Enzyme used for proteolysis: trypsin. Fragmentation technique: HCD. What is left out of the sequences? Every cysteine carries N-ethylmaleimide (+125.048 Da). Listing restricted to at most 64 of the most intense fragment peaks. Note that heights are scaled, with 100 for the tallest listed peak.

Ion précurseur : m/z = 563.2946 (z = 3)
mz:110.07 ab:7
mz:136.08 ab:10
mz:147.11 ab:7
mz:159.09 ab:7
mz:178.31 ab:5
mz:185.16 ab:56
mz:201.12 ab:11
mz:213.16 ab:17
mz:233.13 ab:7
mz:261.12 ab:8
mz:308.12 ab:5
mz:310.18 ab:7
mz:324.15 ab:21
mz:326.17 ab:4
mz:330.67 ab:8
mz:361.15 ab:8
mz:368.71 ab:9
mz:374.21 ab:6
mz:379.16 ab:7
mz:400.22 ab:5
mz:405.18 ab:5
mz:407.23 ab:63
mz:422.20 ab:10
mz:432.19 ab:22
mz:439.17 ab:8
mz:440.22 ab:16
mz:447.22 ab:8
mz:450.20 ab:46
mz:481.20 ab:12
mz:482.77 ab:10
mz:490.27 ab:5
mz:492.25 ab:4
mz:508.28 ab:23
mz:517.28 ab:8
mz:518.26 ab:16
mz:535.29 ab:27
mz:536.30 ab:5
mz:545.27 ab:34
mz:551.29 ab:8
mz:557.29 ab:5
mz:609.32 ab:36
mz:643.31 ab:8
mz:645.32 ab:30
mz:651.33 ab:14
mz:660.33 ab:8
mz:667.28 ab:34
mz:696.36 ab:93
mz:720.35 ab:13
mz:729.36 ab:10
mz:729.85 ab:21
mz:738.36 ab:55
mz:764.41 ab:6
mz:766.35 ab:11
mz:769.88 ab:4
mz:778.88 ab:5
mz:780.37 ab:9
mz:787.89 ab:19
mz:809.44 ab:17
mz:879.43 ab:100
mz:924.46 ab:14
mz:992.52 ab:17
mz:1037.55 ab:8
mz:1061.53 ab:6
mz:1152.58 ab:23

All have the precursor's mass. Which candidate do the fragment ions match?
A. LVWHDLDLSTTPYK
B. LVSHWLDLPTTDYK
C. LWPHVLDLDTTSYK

A, sequence LVWHDLDLSTTPYK. Matched b and y ions by option: 21 for A, 7 for B and 3 for C.

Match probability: 99%
Peak assignments:
m/z 110.07: immonium H
m/z 136.08: immonium Y
m/z 147.11: y1
m/z 159.09: immonium W
m/z 185.16: a2
m/z 201.12: int LS
m/z 213.16: b2
m/z 233.13: int PY-CO
m/z 261.12: int PY
m/z 310.18: y2
m/z 324.15: int WH
m/z 326.17: b5++
m/z 407.23: y3
m/z 439.17: int WHD
m/z 440.22: b7++
m/z 481.20: int HDLD
m/z 490.27: y4-H2O
m/z 508.28: y4
m/z 536.30: b4
m/z 557.29: precursor-H2O+++
m/z 609.32: y5
m/z 645.32: y11++
m/z 651.33: b5
m/z 696.36: y6
m/z 729.36: y12-H2O++
m/z 729.85: y12-NH3++
m/z 738.36: y12++
m/z 764.41: b6
m/z 778.88: y13-H2O++
m/z 787.89: y13++
m/z 809.44: y7
m/z 879.43: b7
m/z 924.46: y8
m/z 992.52: b8
m/z 1037.55: y9
m/z 1061.53: b9-H2O
m/z 1152.58: y10